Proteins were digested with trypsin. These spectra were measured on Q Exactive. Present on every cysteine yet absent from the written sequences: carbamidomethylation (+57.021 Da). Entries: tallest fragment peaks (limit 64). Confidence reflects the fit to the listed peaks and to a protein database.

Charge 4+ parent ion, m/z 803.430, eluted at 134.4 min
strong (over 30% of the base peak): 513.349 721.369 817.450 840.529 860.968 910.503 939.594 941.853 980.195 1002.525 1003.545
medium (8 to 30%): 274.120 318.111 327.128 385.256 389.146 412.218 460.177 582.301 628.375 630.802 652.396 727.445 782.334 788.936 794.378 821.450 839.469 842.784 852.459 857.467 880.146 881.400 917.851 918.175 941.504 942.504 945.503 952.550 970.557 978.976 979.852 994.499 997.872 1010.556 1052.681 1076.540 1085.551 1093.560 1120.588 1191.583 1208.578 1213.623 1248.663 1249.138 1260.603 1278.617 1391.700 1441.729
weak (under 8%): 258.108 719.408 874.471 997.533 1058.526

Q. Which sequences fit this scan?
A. AMADALLERGYSLVSGGTDNHLVLVDLRPK
Conf.: 99%
Competing matches: none in contention

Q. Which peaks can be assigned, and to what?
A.
- y4, 513.35
- y5, 628.38
- y6, 727.45
- y7, 840.53
- y8, 939.59
- y9, 1052.68
- y11(2+), 652.40
- y14(2+), 788.94
- y15(2+), 817.45
- y16(2+), 860.97
- y17(2+), 910.50
- y19(2+), 1010.56
- y21(2+), 1120.59
- y24(3+), 880.15
- y25(3+), 917.85
- y26(3+), 941.50
- y27(3+), 979.85
- y28(3+), 1003.55
- b3, 274.12
- b4, 389.15
- b5, 460.18
- b11, 1191.58
- b12, 1278.62
- b13, 1391.70
- y16-NH3(2+), 852.46
- b12-H2O, 1260.60
- b12-H2O(2+), 630.80
- int(ADA), 258.11
- int(MAD), 318.11

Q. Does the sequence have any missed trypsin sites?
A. 1 in total, after R9.

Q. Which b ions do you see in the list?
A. b3, b4, b5, b11, b12 and b13.

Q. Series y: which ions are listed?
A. y4, y5, y6, y7, y8, y9, y11, y14, y15, y16, y17, y19, y21, y24, y25, y26, y27 and y28.

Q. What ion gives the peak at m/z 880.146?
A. mz=880.146; ion=y24(3+); description=the last 24 residues (LERGYSLVSGGTDNHLVLVDLRPK), charge 3+